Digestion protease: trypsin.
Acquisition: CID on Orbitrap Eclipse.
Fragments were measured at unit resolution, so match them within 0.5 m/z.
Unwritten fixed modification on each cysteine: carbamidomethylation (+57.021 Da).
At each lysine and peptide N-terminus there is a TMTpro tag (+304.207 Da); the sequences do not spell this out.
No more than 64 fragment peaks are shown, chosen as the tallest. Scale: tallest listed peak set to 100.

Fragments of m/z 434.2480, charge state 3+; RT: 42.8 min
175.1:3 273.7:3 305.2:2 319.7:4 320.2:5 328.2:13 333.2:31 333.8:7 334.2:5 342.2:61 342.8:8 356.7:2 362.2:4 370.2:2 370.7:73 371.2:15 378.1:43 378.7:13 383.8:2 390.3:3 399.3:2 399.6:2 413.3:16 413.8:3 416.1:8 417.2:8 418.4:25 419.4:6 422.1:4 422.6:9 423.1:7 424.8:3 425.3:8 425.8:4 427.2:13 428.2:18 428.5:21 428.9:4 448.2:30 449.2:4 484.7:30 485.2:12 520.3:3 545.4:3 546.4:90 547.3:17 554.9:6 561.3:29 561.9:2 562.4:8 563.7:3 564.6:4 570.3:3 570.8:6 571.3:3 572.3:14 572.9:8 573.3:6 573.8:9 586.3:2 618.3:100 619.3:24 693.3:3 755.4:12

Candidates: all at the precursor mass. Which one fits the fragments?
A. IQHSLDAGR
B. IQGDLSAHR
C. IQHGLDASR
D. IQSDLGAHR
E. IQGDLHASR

Pick C, IQHGLDASR. Series b and y, matched ions: 8 for A, 6 for B, 15 for C, 7 for D and 9 for E.

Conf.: very high, 99%
Peak assignments:
175.1	y1
333.2	y3
342.2	b3++
370.7	b4++
378.1	y7++
390.3	a1
418.4	b1
419.4	b1 isotope
427.2	b5++
428.5	precursor-H2O+++
448.2	y4
449.2	y4 isotope
484.7	b6++
520.3	b7++
546.4	b2
547.3	b2 isotope
561.3	y5
618.3	y6
619.3	y6 isotope
755.4	y7